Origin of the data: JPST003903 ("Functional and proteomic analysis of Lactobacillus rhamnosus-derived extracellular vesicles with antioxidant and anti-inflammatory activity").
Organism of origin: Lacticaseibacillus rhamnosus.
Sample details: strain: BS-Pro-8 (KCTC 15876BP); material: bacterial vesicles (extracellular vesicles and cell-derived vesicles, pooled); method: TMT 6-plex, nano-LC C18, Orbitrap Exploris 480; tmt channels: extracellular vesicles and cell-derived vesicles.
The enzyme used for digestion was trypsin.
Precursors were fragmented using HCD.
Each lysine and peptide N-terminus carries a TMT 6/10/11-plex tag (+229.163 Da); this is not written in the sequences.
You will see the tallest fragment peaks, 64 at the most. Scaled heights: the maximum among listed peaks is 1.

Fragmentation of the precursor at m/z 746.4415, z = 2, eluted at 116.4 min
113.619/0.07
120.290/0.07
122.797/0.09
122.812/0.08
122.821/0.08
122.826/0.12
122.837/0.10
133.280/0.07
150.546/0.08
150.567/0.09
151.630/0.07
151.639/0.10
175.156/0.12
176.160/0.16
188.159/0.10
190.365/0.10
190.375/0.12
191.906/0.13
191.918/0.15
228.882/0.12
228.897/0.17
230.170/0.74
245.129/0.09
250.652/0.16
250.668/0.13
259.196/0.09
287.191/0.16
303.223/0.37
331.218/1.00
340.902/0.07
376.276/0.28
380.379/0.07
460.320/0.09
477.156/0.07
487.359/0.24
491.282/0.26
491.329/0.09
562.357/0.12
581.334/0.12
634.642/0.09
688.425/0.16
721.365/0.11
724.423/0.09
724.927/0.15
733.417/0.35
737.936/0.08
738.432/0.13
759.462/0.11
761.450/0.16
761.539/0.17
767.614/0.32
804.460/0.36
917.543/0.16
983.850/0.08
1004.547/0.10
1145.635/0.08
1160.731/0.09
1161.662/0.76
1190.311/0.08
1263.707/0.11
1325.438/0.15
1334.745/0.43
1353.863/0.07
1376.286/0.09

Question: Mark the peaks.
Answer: 230.170 whole tag, 303.223 a1, 331.218 b1, 376.276 y1, 562.357 y2, 581.334 y8++, 688.425 b4, 733.417 y4, 759.462 b5, 804.460 y5, 917.543 y6, 1161.662 y8

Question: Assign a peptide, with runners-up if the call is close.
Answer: TPFIAGNWK
Confidence in the match: 99%
Next best: none

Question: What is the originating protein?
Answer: Triosephosphate isomerase (tpiA, A0A0J6UPB2), residues 3 to 11.

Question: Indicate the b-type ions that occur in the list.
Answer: b1, b4 and b5.

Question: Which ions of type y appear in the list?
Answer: y1, y2, y4, y5, y6 and y8.